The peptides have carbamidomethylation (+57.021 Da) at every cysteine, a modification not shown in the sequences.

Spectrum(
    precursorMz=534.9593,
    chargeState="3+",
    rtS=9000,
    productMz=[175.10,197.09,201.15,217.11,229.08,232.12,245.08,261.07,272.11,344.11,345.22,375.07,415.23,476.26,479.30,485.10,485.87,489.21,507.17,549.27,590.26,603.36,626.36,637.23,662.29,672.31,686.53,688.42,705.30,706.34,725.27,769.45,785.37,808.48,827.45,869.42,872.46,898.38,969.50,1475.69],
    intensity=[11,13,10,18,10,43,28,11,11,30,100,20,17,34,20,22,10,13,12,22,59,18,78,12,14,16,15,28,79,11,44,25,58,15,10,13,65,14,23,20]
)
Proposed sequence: VSDKIELLDNMLGR (99%)
PTMs: none; Calculated monoisotopic mass: 1601.8447 Da; Precursor mass error: +7.1 ppm; Intensity explained: 43%; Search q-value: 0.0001; Observed mass: 1601.856 Da
Peak annotations: 175.10 y1, 232.12 y2, 345.22 y3, 476.26 y4, 590.26 y5, 705.30 y6, 272.11 b5++, 672.31 b6, 785.37 b7, 898.38 b8, 507.17 b9++, 686.53 b12++, 706.34 y6 isotope

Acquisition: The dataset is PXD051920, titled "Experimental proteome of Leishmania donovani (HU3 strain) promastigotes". Sample organism: Leishmania donovani. Deep proteome profiling of Leishmania donovani HU3 promastigotes used for proteogenomic re-annotation of the genome, including new protein-coding genes, N-terminal extensions and post-translational modifications. A single cultured sample was digested by different procedures (S-Trap or in-gel, trypsin or chymotrypsin) and analysed by LC-MS/MS; there are no experimental groups. Sample details: strain: HU3; material: promastigote cells; time: mid-logarithmic growth phase; medium: RPMI with 10% fetal bovine serum and hemin. Protease used: trypsin. Acquisition was done on LTQ Orbitrap Velos. Fragment m/z values are accurate only to about 0.5.